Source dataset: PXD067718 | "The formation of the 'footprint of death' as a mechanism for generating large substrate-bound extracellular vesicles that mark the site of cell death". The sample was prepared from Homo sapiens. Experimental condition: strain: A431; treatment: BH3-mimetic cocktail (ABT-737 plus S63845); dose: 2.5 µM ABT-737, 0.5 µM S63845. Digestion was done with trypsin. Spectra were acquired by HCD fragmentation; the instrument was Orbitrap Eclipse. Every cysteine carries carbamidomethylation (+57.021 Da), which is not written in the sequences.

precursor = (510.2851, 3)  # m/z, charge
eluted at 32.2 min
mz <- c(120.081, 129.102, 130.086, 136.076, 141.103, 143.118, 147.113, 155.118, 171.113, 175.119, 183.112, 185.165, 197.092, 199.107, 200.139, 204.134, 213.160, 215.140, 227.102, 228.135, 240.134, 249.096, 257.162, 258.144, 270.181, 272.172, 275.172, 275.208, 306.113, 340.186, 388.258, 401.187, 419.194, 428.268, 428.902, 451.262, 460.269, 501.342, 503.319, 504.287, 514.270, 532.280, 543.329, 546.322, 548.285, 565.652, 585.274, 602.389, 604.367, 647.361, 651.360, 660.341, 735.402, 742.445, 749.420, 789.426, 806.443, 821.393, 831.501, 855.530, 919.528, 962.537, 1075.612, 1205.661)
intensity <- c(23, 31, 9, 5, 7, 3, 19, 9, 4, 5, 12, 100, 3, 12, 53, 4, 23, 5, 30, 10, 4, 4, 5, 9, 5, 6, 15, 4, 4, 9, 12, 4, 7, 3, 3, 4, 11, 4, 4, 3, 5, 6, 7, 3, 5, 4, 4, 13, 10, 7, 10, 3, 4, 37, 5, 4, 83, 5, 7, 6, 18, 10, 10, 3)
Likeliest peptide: NLPEIMNITEVKK (prob. 0.99)
Modifications: none
Calculated monoisotopic mass: 1527.8331 Da
Precursor mass error: +0.3 ppm
Bonds covered: 8 of 12
Species: Homo sapiens
Precursor neutral mass: 1527.833 Da
Order taken from the database: N1-L2, P3-E4, N7-I8, E10-V11
Annotated peaks: 129.102 (y1-18) | 130.086 (y1-17) | 147.113 (y1) | 200.139 (a2) | 228.135 (b2) | 275.208 (y2) | 503.319 (y4) | 504.287 (parent-18(3+)) | 604.367 (y5) | 651.360 (y11(2+)) | 831.501 (y7) | 962.537 (y8) | 1075.612 (y9)